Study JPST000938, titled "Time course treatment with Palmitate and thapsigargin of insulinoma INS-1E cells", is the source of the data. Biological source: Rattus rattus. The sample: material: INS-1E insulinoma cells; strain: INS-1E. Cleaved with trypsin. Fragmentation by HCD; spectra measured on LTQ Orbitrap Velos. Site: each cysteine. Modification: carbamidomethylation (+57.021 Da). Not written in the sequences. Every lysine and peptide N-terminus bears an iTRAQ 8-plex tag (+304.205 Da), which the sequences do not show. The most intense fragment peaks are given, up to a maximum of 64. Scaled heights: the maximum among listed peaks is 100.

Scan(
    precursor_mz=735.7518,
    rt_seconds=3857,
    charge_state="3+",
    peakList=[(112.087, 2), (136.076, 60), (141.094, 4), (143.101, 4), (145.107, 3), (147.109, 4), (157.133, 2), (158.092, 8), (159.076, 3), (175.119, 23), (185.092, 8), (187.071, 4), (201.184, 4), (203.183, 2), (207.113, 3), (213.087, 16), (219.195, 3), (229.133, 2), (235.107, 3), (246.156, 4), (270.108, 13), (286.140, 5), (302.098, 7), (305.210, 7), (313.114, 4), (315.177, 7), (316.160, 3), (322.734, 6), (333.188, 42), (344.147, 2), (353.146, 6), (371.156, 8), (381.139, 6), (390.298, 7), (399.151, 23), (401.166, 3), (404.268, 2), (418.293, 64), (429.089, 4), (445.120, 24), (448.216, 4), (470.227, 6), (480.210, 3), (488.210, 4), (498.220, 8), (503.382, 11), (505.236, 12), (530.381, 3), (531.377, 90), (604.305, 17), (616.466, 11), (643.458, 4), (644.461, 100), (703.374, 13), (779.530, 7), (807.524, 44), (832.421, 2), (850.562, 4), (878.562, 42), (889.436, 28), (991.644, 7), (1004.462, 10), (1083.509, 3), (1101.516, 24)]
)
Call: LLIYAILPDGEVVGDSAR, 99%
Elemental formula: C93[13C]7H165N24[15N]O30; Calculated mass: 2204.2359 Da; Intensity explained: 88%; Cleavages seen: 17 of 17; Protein: Alpha-2-macroglobulin (A2M, Q7SIH1); Neutral mass: 2204.234 Da; Stretches of unproven order: none
Assignments:
112.087 immonium R-NH3
136.076 immonium Y
158.092 y1-NH3
159.076 internal-SA
175.119 y1
185.092 internal-PD-CO
187.071 internal-GE
207.113 internal-YA-CO
213.087 internal-PD
229.133 y2-NH3
235.107 internal-YA
246.156 y2
270.108 internal-PDG
286.140 internal-GEV
302.098 internal-DGE
305.210 intact tag
315.177 y3-H2O
316.160 y3-NH3
333.188 y3
390.298 a1
399.151 internal-PDGE
401.166 internal-DGEV
418.293 b1
448.216 y4
488.210 y5-NH3
498.220 internal-PDGEV
503.382 a2
505.236 y5
531.377 b2
604.305 y6
616.466 a3
644.461 b3
703.374 y7
779.530 a4
807.524 b4
832.421 y8
850.562 a5
878.562 b5
889.436 y9
991.644 b6
1004.462 y10
1083.509 y11-H2O
1101.516 y11